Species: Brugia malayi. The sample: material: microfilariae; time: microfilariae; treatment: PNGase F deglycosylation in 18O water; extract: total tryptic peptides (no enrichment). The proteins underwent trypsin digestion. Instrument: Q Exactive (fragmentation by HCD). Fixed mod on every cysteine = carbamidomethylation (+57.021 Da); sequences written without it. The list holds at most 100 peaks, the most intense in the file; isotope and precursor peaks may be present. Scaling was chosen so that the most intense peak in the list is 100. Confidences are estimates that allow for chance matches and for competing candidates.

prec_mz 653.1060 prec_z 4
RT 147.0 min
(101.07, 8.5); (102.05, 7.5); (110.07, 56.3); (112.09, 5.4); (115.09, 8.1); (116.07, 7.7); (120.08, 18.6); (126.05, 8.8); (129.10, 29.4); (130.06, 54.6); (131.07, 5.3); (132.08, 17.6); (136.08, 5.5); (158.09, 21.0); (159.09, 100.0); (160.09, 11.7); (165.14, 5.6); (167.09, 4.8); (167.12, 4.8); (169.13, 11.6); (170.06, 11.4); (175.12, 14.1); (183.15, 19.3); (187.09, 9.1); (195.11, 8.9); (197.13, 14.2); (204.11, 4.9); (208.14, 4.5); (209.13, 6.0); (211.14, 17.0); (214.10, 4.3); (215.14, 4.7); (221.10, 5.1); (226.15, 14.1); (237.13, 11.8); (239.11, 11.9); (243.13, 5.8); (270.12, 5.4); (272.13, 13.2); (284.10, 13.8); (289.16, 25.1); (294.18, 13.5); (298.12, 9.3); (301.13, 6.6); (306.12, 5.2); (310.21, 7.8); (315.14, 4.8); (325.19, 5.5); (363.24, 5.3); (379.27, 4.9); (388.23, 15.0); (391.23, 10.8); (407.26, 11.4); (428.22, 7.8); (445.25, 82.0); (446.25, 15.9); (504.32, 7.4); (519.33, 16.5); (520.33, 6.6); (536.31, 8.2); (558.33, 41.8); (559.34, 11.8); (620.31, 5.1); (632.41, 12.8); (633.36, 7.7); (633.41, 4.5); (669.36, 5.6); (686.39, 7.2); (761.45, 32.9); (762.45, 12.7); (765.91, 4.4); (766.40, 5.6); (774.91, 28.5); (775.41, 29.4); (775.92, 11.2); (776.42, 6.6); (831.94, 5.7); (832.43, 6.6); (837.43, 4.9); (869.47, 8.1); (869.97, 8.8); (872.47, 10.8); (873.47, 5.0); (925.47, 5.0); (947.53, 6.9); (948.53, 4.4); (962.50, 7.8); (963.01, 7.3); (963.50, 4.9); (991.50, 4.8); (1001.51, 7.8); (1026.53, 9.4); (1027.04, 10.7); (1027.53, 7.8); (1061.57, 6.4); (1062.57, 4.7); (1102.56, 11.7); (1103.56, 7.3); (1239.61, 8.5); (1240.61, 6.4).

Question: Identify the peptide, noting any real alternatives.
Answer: KPPPVLEWNPLVHTEWQLGVGGR
Conf.: very high, 99%

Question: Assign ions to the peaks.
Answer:
ion	m/z
immonium Q	101.07
immonium E	102.05
immonium H	110.07
immonium R-NH3	112.09
y1-NH3	158.09
immonium W	159.09
immonium W 13C	160.09
int. PP-CO	167.12
int. PV-CO	169.13
y1	175.12
int. PL-CO	183.15
int. PP	195.11
int. PV	197.13
b2-H2O	208.14
b2-NH3	209.13
int. PL	211.14
int. LE-CO	215.14
int. HT-H2O	221.10
b2	226.15
int. VH	237.13
int. HT	239.11
int. LE	243.13
y3-NH3	272.13
y3	289.16
int. PPV	294.18
int. WN	301.13
int. PVL	310.21
int. WQ	315.14
int. NPL	325.19
y4	388.23
int. PPPV	391.23
int. PPVL	407.26
y5-NH3	428.22
y5	445.25
y5 13C	446.25
int. PPPVL	504.32
b5	519.33
b5 13C	520.33
int. PPVLE	536.31
y6	558.33
y6 13C	559.34
y11++	620.31
b6	632.41
int. PPPVLE	633.36
b6 13C	633.41
y7-NH3	669.36
y7	686.39
b7	761.45
b7 13C	762.45
y14-H2O++	765.91
y14-NH3++	766.40
y14++	774.91
y14++ 13C	775.41
y14++ 13C2	775.92
y14++ 13C3	776.42
y15++	831.94
y15++ 13C	832.43
b15++	869.47
b15++ 13C	869.97
y8	872.47
y8 13C	873.47
b8	947.53
b8 13C	948.53
b16++	962.50
b16++ 13C	963.01
b16++ 13C2	963.50
y9	1001.51
b17++	1026.53
b17++ 13C	1027.04
b17++ 13C2	1027.53
b9	1061.57
b9 13C	1062.57
y10	1102.56
y10 13C	1103.56
y11	1239.61
y11 13C	1240.61

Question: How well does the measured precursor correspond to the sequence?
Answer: Calculated m/z: 653.1051; error: +1.3 ppm.

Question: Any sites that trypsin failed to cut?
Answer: Zero missed sites.

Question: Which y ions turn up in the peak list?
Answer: y1, y3, y4, y5, y6, y7, y8, y9, y10, y11, y14 and y15.